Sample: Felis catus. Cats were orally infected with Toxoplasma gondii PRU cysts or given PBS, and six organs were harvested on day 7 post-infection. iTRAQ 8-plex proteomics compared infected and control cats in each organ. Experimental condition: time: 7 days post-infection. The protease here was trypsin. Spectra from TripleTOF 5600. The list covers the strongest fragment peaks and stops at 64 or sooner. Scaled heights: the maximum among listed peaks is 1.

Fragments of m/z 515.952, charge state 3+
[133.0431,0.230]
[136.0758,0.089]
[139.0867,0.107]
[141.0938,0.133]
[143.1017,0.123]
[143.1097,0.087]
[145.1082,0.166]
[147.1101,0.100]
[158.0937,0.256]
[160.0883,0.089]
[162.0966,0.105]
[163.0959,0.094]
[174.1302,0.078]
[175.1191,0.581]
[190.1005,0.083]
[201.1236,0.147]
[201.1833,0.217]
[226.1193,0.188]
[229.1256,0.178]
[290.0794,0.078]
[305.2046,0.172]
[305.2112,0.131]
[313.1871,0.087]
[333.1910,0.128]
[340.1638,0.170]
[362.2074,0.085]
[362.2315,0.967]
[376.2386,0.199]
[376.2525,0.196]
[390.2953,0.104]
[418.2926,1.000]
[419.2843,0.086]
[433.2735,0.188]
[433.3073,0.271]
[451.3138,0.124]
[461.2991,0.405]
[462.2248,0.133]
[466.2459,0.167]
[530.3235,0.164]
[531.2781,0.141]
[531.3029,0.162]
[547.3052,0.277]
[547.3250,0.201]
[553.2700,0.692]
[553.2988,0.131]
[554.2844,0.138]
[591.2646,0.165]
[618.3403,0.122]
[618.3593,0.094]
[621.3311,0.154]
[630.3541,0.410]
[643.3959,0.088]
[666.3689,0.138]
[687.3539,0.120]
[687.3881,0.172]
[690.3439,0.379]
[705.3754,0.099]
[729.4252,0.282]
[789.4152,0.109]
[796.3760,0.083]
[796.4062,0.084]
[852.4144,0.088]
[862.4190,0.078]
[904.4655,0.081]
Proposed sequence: [iTRAQ8plex]-LPQNVVEESAR - very high
PTMs: an iTRAQ 8-plex tag on the N-terminus
Intensity explained: 27%
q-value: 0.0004
Protein match: Alpha-2-macroglobulin (A2M, A0ABI7YCN6)
Location: 925-935
Protein's organism: Felis catus
Measured neutral mass: 1544.834 Da
Stretches of unproven order: P2-Q3, S9-A10
Ion assignments: 175.1191 -> y1 | 333.1910 -> y3 | 462.2248 -> y4 | 591.2646 -> y5 | 690.3439 -> y6 | 789.4152 -> y7 | 418.2926 -> b1 | 643.3959 -> b3 | 158.0937 -> y1-NH3 | 229.1256 -> y2-NH3 | 390.2953 -> a1 | 313.1871 -> int(NVV) | 305.2112 -> tag ion